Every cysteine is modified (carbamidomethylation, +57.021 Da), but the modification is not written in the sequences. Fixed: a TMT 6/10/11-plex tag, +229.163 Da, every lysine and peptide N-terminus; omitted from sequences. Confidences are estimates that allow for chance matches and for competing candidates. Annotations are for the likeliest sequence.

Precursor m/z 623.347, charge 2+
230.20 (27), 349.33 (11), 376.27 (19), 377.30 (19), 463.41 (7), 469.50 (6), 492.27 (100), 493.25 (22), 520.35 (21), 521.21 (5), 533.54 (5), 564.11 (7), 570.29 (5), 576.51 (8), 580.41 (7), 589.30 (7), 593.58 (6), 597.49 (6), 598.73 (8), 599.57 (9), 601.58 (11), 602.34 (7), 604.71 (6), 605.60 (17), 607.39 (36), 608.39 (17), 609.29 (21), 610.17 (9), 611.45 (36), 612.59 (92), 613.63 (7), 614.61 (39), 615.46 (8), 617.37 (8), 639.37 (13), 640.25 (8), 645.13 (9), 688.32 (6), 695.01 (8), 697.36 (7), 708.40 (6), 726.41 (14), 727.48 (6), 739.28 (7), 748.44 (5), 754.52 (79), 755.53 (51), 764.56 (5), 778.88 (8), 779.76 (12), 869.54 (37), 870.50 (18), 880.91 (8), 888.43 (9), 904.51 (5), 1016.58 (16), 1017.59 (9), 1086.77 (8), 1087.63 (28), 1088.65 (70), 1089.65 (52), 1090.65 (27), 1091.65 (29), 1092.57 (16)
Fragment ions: 349.33 is a1; 376.27 is y1; 377.30 is b1; 463.41 is y2; 492.27 is b2; 493.25 is b2 isotope; 520.35 is y3; 521.21 is y3 isotope; 589.30 is y4-H2O; 607.39 is y4; 608.39 is y4 isotope; 611.45 is a3; 614.61 is parent-H2O++; 639.37 is b3; 708.40 is b4-H2O; 726.41 is b4; 727.48 is b4 isotope; 754.52 is y5; 869.54 is y6; 870.50 is b6
Candidate sequences:
1. FN[+0.9840]FSGSK, 0.99
Explained intensity: 43% | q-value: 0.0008 | Organism: Homo sapiens | Neutral mass: 1244.679 Da

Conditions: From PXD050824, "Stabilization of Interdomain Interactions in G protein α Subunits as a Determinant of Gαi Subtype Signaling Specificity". This one is from Homo sapiens. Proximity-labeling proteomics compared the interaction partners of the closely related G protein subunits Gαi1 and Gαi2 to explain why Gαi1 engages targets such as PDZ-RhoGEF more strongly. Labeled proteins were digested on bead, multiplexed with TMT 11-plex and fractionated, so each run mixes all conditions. Proteolysis: trypsin. Measured on Orbitrap Fusion (CID). Low-resolution MS/MS; allow 0.5 m/z on fragment masses.